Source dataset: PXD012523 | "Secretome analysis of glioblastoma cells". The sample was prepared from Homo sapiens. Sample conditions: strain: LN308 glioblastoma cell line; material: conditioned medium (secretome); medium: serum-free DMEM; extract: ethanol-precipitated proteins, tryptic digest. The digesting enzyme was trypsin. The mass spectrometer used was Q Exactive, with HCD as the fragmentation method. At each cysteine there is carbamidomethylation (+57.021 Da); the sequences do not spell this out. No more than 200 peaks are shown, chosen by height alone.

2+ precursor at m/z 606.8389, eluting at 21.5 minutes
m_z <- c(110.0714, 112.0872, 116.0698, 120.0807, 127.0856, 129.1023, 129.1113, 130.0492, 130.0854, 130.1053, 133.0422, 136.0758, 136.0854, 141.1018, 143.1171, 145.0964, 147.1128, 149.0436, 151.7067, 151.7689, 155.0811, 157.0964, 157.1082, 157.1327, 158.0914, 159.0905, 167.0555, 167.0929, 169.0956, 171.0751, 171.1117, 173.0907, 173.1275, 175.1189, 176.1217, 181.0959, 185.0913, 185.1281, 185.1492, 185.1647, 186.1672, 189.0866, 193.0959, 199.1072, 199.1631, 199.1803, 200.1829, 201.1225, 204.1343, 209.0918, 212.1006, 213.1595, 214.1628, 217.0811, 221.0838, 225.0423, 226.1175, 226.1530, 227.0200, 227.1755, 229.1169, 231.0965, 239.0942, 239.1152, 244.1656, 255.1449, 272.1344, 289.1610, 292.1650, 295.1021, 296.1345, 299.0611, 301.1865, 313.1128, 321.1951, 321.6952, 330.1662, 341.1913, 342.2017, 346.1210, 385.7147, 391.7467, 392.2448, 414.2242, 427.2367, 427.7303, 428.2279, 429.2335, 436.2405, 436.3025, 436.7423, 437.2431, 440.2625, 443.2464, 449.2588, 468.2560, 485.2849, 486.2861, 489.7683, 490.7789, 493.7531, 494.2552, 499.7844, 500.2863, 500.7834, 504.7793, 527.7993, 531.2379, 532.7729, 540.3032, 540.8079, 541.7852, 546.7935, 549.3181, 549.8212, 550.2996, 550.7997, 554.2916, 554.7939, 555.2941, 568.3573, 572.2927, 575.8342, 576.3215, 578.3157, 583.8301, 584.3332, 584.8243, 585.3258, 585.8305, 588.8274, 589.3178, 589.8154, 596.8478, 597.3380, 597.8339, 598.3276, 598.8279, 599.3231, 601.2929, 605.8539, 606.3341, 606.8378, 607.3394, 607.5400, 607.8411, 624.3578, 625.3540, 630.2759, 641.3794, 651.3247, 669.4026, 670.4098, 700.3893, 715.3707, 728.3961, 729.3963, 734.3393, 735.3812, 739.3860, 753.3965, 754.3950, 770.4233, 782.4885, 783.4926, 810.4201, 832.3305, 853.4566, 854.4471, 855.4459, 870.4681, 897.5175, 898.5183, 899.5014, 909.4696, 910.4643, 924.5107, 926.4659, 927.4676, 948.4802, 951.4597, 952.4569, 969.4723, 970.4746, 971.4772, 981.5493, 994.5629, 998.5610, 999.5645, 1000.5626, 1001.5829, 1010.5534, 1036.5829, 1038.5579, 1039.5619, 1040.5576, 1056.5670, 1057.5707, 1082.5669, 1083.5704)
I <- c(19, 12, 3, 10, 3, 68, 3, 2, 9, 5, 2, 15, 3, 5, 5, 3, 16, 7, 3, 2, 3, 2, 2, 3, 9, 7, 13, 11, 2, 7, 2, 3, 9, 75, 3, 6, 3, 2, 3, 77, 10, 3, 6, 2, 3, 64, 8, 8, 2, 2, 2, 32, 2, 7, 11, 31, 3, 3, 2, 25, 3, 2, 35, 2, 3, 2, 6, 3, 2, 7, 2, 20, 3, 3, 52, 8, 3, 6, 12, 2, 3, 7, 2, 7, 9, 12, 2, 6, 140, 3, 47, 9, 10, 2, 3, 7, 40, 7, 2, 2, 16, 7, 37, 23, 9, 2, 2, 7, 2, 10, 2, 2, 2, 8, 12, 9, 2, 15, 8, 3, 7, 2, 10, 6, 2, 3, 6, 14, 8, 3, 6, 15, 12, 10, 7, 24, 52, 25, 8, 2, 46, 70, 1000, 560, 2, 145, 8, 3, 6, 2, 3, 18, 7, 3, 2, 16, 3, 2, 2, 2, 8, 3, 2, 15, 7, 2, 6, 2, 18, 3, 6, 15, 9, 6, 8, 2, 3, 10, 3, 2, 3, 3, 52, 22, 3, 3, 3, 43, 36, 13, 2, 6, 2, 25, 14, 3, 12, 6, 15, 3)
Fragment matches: {"175.12": "y1 +R", "289.16": "y2 +N", "485.28": "y4 +PV", "641.38": "y5 +R", "321.20": "y5²⁺", "770.42": "y6 +E", "385.71": "y6²⁺", "436.24": "y7²⁺ +T", "493.75": "y8²⁺ +D", "550.30": "y9²⁺ +L", "227.18": "b2 +LL", "342.20": "b3 +D", "443.25": "b4 +T", "572.29": "b5 +E", "728.40": "b6 +R", "924.51": "b8 +PV", "1038.56": "b9 +N", "157.11": "y1-H2O", "158.09": "y1-NH3", "272.13": "y2-NH3", "468.26": "y4-NH3", "624.36": "y5-NH3", "753.40": "y6-NH3", "853.46": "y7-H2O", "854.45": "y7-NH3", "427.24": "y7-H2O²⁺", "427.73": "y7-NH3²⁺", "969.47": "y8-NH3", "1082.57": "y9-NH3", "541.79": "y9-NH3²⁺", "199.18": "a2", "597.83": "parent-H2O²⁺", "598.33": "parent-NH3²⁺", "606.84": "parent²⁺", "189.09": "internal DT-CO", "201.12": "internal LD-CO", "217.08": "internal DT", "229.12": "internal LD", "231.10": "internal TE", "330.17": "internal LDT", "112.09": "R-NH3 immonium", "176.12": "y1 M+1", "200.18": "a2 M+1", "321.70": "y5²⁺ M+1", "428.23": "y7-NH3²⁺ M+1", "436.74": "y7²⁺ M+1", "437.24": "y7²⁺ M+2", "486.29": "y4 M+1", "494.26": "y8²⁺ M+1", "550.80": "y9²⁺ M+1", "598.83": "parent-NH3²⁺ M+1", "607.34": "parent²⁺ M+1", "607.84": "parent²⁺ M+2", "729.40": "b6 M+1", "754.40": "y6-NH3 M+1", "855.45": "y7-NH3 M+1", "970.47": "y8-NH3 M+1", "971.48": "y8-NH3 M+2", "1039.56": "b9 M+1", "1040.56": "b9 M+2", "1083.57": "y9-NH3 M+1"}
Candidate: LLDTERPVNR
Match probability: 99%
Mods: none
Chemical formula: C51H89N17O17
Calculated mass: 1211.6622 Da
Precursor error: +0.8 ppm
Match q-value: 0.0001
Source protein: Extracellular sulfatase Sulf-2 (SULF2, Q8IWU5)